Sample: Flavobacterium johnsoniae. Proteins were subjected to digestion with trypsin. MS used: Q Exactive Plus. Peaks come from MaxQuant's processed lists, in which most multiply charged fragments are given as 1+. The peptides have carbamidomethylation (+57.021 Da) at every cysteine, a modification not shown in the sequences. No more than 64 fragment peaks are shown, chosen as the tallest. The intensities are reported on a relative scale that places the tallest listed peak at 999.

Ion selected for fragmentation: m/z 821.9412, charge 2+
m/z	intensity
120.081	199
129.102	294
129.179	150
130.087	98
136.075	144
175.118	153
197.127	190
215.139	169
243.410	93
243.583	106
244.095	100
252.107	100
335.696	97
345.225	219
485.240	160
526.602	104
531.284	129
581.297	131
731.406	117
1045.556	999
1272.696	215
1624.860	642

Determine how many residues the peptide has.
A total of 15 residues.

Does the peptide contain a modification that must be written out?
No, nothing to report.

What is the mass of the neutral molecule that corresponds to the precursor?
The expression (m/z − 1.00728) × 2 evaluates to 1641.868 Da.

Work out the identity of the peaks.
175.12 y1+ | 244.10 internal EN | 345.23 y3+ | 485.24 b4+ | 531.28 y5+ | 581.30 b5-NH3+ | 731.41 y7+ | 1045.56 y10+ | 1272.70 y12+

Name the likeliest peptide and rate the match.
QLENLNSLSIADAVR
Reliability: 99%

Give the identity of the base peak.
m/z 1045.556 represents y10+, namely the last 10 residues (NSLSIADAVR), charge 1+.

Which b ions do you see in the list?
b4.